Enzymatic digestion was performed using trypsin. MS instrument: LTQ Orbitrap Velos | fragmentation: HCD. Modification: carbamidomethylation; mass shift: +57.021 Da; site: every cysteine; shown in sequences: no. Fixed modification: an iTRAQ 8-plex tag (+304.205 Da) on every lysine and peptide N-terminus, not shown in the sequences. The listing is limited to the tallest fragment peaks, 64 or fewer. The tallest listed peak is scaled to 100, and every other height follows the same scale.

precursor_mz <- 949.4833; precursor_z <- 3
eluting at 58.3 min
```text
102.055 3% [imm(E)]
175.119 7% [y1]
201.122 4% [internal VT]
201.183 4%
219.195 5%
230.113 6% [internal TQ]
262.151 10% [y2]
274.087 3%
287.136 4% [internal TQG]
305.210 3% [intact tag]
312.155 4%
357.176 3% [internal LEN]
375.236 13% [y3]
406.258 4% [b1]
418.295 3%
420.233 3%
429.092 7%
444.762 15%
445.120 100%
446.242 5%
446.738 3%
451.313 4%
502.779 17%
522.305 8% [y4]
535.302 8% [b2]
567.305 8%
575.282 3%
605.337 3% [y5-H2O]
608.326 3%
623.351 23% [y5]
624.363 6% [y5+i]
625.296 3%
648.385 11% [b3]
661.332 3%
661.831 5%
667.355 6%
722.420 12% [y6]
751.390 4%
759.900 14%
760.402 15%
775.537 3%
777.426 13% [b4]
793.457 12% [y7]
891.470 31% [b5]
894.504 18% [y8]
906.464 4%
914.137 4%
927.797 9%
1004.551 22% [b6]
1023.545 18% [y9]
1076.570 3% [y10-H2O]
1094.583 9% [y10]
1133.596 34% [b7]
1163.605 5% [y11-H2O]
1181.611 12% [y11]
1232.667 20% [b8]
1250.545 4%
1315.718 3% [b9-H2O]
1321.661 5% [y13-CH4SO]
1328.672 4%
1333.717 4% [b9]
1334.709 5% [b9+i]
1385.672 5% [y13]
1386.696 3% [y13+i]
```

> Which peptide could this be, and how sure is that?
TELENIEVTQGM(ox)SAETAVTFLSR, high, 99%